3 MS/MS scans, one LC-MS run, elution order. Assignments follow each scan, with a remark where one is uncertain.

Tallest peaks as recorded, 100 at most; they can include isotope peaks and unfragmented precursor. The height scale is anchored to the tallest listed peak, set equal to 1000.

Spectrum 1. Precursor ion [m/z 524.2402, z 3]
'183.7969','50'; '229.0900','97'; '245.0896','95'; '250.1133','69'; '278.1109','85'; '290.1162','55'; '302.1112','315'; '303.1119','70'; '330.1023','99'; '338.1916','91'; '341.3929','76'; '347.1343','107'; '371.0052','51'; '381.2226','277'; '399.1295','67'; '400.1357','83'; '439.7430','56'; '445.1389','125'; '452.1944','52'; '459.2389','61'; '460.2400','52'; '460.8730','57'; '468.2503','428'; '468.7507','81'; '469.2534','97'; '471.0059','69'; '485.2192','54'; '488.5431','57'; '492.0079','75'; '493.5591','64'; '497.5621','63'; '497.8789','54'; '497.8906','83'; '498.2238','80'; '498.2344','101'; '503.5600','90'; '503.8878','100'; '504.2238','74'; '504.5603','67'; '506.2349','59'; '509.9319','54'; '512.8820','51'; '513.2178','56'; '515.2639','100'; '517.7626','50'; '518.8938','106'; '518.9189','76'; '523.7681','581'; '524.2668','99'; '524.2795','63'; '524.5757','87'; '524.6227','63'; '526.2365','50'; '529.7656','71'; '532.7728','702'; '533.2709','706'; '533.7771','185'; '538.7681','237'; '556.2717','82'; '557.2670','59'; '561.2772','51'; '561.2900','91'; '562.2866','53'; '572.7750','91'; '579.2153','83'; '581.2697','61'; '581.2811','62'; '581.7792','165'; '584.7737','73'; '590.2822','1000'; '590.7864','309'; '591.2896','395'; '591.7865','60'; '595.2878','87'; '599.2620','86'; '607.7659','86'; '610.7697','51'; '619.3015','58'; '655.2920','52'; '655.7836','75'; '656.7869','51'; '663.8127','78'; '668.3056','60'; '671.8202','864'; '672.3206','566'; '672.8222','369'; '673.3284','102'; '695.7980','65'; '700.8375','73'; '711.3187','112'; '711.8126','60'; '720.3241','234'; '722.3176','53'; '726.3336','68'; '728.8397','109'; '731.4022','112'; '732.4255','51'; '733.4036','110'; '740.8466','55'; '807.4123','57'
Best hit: unassigned

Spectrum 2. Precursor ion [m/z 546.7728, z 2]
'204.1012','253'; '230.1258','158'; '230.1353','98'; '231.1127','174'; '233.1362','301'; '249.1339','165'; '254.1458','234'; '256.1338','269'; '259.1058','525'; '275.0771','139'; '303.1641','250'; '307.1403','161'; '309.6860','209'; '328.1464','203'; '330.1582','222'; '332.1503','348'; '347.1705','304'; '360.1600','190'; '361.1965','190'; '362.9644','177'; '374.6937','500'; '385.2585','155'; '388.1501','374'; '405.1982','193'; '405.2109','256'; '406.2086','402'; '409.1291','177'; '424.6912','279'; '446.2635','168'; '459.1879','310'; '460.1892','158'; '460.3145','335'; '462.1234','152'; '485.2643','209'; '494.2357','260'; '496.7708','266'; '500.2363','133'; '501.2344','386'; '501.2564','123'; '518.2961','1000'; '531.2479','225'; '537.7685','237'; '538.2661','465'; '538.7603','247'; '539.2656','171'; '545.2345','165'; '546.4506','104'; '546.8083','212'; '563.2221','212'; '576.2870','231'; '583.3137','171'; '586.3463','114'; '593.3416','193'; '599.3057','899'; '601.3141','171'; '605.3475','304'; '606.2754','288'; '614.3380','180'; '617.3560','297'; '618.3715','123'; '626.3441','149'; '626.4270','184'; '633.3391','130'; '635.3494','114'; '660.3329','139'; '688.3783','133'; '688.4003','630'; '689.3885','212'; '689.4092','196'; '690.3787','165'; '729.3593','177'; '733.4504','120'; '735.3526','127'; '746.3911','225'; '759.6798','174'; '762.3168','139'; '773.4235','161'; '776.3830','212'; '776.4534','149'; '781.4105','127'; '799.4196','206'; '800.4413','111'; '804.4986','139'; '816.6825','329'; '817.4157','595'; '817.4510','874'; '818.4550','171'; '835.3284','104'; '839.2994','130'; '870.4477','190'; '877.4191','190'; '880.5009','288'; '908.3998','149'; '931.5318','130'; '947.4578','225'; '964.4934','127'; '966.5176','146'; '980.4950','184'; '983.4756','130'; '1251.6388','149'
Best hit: QFAFVH[+57.0215]MR (0.35) or QFAFVHM[+57.0215]R (0.20) or other (0.45)
Annotation for the leading candidate: 500.2363 [y3], 599.3057 [y4], 746.3911 [y5], 817.4157 [y6], 964.4934 [y7], 347.1705 [b3], 494.2357 [b4], 729.3593 [y5-NH3], 947.4578 [y7-NH3], 259.1058 [b2-NH3], 576.2870 [b5-NH3], 537.7685 [prec-H2O(2+)], 538.2661 [prec-NH3(2+)]

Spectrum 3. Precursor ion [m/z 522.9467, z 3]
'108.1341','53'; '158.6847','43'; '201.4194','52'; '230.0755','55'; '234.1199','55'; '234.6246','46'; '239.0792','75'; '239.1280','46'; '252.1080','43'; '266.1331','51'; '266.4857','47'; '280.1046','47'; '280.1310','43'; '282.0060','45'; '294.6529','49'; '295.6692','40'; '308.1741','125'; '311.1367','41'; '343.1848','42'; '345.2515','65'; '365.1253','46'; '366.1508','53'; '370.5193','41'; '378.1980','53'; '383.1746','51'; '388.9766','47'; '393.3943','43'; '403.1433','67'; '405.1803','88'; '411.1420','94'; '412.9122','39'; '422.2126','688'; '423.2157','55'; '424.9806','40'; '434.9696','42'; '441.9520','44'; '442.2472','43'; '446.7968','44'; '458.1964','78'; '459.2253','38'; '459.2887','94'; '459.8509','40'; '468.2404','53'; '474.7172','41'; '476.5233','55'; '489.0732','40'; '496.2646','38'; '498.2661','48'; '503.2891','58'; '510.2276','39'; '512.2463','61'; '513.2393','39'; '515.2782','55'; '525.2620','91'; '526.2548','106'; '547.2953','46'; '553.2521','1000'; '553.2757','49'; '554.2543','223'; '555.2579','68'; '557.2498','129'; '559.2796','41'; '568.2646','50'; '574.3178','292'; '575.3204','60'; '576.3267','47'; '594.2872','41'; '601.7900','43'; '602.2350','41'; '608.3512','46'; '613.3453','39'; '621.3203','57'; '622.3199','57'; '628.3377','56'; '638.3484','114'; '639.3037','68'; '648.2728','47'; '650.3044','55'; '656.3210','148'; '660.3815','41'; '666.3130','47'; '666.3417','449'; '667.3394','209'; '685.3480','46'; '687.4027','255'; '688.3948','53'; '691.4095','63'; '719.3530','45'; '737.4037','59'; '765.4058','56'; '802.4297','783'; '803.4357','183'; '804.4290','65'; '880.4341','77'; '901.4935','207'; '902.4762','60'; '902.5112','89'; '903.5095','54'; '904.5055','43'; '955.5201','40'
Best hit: [+57.0215]-LHNMIVDLDNVVK (0.70) or LH[+57.0215]NMIVDLDNVVK (0.05) or other (0.25)
Annotation for the leading candidate: 345.2515 [y3], 459.2887 [y4], 574.3178 [y5], 687.4027 [y6], 802.4297 [y7], 901.4935 [y8], 308.1741 [b2], 422.2126 [b3], 553.2521 [b4], 666.3417 [b5], 765.4058 [b6], 880.4341 [b7], 442.2472 [y8-H2O(2+)], 621.3203 [y11-H2O(2+)], 405.1803 [b3-NH3], 525.2620 [a4], 230.0755 [int. DN], 252.1080 [int. HN], 459.2253 [int. MIVD], 423.2157 [b3 M+1], 554.2543 [b4 M+1], 555.2579 [b4 M+2], 575.3204 [y5 M+1], 667.3394 [b5 M+1], 803.4357 [y7 M+1]

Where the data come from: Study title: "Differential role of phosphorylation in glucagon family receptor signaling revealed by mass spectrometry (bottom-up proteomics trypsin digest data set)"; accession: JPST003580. The sample analysed here came from Homo sapiens. FreeStyle 293-F lysates; anti-FLAG (or streptavidin) enrichment on AssayMap Bravo; reduction, alkylation, trypsin/Lys-C digest; nanoElute C18 80 min gradient on timsTOF Pro, DDA-PASEF and DIA-PASEF; Mascot search and Skyline quantification. The sample: strain: FreeStyle 293-F; material: cells; treatment: biotinylated GCGR agonist; dose: 1 µM; time: 10 min. Digestion protease: trypsin.